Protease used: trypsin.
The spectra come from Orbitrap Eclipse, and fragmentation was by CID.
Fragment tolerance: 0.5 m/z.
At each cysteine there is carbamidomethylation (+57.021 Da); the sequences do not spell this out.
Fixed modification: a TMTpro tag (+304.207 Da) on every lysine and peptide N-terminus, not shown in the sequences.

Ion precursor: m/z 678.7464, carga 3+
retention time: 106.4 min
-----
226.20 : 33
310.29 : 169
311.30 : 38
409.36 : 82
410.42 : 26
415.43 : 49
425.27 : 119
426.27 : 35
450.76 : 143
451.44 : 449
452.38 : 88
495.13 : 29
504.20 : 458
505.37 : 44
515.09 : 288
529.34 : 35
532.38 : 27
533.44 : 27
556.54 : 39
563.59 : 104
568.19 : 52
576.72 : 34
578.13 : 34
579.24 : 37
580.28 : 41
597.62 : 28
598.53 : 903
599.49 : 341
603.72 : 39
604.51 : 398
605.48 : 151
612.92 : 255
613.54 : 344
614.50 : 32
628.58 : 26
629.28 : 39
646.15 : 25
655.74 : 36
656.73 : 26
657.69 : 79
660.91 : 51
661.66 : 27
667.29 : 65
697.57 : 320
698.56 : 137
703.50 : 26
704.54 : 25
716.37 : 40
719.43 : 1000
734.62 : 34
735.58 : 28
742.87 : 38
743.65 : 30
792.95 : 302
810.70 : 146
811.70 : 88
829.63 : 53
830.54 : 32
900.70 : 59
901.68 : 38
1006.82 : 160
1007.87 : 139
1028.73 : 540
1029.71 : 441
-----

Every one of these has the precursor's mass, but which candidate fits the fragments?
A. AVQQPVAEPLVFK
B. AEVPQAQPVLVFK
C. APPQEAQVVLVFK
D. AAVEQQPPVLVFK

Option B.

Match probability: 99%
Peak assignments: y1 451.44; y2 598.53; y3 697.57; y4 810.70; y6 1006.82; y6^2 504.20; y7^2 568.19; b3 604.51; b5 829.63; b6 900.70; b6^2 450.76; b7 1028.73; b7^2 515.09; b8^2 563.59; b9^2 612.92; b12^2 792.95; y1 M+1 452.38; y2 M+1 599.49; b3 M+1 605.48; y3 M+1 698.56; y4 M+1 811.70; b5 M+1 830.54; b6 M+1 901.68; b7 M+1 1029.71